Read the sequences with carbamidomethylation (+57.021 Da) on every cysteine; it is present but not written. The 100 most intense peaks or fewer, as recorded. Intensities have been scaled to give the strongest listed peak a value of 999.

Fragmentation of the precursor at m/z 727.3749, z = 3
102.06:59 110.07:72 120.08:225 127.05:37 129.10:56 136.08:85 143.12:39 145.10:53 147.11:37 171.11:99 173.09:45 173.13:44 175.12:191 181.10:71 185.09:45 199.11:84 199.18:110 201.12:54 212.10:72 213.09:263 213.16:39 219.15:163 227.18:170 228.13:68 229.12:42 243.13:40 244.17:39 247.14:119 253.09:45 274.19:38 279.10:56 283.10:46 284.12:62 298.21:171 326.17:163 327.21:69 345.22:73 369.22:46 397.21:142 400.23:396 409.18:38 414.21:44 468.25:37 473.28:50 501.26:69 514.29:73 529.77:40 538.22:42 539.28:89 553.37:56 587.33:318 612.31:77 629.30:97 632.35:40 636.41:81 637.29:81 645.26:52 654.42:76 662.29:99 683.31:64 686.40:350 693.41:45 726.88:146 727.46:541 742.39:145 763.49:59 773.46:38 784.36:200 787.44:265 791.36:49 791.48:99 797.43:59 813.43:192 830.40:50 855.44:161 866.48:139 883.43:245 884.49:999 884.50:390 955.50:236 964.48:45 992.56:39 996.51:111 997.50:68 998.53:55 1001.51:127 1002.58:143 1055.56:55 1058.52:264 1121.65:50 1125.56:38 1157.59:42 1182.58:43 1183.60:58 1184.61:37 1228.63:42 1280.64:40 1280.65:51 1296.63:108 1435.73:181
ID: VFVEHDGVLEGNPTVNQAVR, firm, 99%
Modified residues: none
Molecular formula: C95H150N28O31
Mass error: +0.3 ppm
Cleavages seen: 15 of 19
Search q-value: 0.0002
Protein's organism: Sordaria macrospora
Neutral mass: 2179.103 Da
Order not fixed by the main ion series: V1-F2, V3-H5, D6-G7
Peaks accounted for:
102.06 immonium E
110.07 immonium H
120.08 immonium F
175.12 y1
219.15 a2
247.14 b2
274.19 y2
345.22 y3
409.18 int(HDGV)
473.28 y4
587.33 y5
612.31 b5
686.40 y6
784.36 b7
787.44 y7
855.44 a8
866.48 y8-H2O
883.43 b8
884.50 y8
996.51 b9
1055.56 y10
1125.56 b10
1182.58 b11
1280.65 y12-NH3
1296.63 b12

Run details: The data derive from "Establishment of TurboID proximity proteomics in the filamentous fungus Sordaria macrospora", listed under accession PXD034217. The analysed material came from Sordaria macrospora. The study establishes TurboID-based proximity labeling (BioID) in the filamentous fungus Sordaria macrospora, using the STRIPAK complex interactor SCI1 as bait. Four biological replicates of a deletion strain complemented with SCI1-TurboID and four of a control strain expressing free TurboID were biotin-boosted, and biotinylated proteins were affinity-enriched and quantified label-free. Recorded for this sample: material: mycelium; medium: Sordaria Westergaard's medium with 50 nM biotin and 40 mg/L arginine; time: 4 days growth; treatment: biotin boost 10 µM, 30 min; extract: biotin affinity purification (Strep-Tactin). The digestion used trypsin. The measurements were made on Q Exactive HF. Processing: isotope clusters collapsed and converted to charge 1; other peaks left as measured.